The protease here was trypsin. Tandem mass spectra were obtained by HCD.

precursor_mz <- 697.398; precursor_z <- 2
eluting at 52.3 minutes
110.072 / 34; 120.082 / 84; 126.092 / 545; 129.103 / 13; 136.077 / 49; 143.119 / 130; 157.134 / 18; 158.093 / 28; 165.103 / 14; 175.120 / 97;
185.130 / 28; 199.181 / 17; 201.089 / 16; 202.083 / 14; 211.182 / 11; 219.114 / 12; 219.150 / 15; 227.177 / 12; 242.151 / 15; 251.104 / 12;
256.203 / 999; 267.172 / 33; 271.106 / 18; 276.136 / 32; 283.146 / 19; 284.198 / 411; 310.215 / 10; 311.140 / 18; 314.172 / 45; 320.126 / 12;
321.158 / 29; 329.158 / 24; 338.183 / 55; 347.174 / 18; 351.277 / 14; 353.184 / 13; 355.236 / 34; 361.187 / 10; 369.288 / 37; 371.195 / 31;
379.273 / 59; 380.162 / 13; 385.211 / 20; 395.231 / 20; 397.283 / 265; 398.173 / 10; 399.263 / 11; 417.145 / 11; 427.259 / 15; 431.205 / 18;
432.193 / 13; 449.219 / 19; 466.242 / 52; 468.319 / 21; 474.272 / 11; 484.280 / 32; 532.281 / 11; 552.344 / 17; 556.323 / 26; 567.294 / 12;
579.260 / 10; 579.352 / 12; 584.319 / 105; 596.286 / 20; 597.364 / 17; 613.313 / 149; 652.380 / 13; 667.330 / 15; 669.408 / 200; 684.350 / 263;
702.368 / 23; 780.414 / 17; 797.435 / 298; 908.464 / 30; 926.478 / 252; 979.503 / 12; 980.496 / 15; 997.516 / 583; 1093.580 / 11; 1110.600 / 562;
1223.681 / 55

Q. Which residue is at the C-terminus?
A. That is arginine (R).

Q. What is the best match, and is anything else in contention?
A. (ac)-KLIAEIAFQYR (good) / K(ac)LIAEIAFQYR (speculative)
Same sequence; the site is what is uncertain.

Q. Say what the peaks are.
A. 175.120 -> y(1) +R, 338.183 -> y(2) +Y, 466.242 -> y(3) +Q, 613.313 -> y(4) +F, 684.350 -> y(5) +A, 797.435 -> y(6) +I, 926.478 -> y(7) +E, 997.516 -> y(8) +A, 1110.600 -> y(9) +I, 1223.681 -> y(10) +L, 284.198 -> b(2) +(ac)-KL, 397.283 -> b(3) +I, 468.319 -> b(4) +A, 597.364 -> b(5) +E, 158.093 -> y(1)-17, 321.158 -> y(2)-17, 449.219 -> y(3)-17, 596.286 -> y(4)-17, 667.330 -> y(5)-17, 780.414 -> y(6)-17, 908.464 -> y(7)-18, 979.503 -> y(8)-18, 980.496 -> y(8)-17, 1093.580 -> y(9)-17, 267.172 -> b(2)-17, 379.273 -> b(3)-18, 579.352 -> b(5)-18, 143.119 -> a(1), 256.203 -> a(2), 369.288 -> a(3), 157.134 -> internal IA-28, 185.130 -> internal IA, 199.181 -> internal LI-28, 201.089 -> internal AE, 219.114 -> internal AF, 227.177 -> internal LI, 276.136 -> internal FQ, 314.172 -> internal IAE, 347.174 -> internal AFQ, 385.211 -> internal AEIA, 427.259 -> internal LIAE, 120.082 -> imm. F, 136.077 -> imm. Y

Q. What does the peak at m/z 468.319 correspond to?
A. m/z 468.319 is due to b(4), that is, the first 4 residues (KLIA), charge 1+.

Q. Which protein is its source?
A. Tyrosine 3-monooxygenase (TH, P07101), residues 235 to 245.